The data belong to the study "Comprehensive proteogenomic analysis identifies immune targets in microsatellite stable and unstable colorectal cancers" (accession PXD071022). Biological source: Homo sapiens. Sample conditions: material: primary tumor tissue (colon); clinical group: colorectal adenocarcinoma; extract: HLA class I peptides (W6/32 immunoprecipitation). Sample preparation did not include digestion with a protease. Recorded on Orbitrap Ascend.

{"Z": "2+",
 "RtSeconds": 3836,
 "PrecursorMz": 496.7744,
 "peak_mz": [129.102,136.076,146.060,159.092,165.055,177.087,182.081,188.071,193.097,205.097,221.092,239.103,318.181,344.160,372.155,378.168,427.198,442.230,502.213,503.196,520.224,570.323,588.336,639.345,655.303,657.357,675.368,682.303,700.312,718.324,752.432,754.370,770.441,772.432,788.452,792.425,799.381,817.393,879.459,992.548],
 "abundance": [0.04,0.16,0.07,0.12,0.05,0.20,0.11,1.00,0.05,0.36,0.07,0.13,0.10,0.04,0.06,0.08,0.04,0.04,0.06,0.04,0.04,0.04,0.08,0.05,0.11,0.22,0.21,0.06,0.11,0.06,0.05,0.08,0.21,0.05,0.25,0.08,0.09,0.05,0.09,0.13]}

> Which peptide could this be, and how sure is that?
LSKSSATLW
Est. probability: 0.99

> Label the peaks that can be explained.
{"205.097": "y1", "318.181": "y2", "792.425": "y7", "879.459": "y8", "675.368": "b7", "788.452": "b8", "657.357": "b7-H2O", "770.441": "b8-H2O", "992.548": "precursor", "159.092": "imm. W"}